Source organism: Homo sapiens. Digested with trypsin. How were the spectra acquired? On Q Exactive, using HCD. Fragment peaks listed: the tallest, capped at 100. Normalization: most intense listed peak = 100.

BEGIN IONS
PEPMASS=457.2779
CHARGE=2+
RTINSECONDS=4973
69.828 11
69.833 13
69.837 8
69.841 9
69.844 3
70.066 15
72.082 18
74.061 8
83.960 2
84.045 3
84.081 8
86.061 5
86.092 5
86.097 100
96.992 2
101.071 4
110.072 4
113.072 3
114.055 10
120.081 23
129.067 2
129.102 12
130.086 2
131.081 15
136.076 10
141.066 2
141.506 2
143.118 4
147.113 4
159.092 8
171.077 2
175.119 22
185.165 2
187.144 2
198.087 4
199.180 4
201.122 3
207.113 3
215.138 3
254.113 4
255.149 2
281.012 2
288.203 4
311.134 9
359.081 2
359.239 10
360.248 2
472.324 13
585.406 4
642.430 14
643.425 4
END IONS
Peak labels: 175.12: y1+ +R | 288.20: y2+ +L | 359.24: y3+ +A | 472.32: y4+ +L | 585.41: y5+ +L | 642.43: y6+ +G | 114.06: b1+ +(+42.01)-A | 171.08: b2+ +G | 254.11: b3-H2O+ | 311.13: b4-H2O+ | 86.06: a1+ | 74.06: Imm-T | 86.10: Imm-L/I
Proposed peptide: (+42.01)-AGTGLLALR
Certainty: firm, 99%
Could also be: nothing close
Formula: C40H72N12O12
Calculated mass: 912.5393 Da
Share of listed intensity explained: 48%
Cleavages seen: 8 of 8
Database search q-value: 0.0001
Protein: Alpha-ketoglutarate-dependent dioxygenase alkB homolog 7, mitochondrial (ALKBH7, Q9BT30)
Position in protein: 2-10
Residues the ladder does not order: none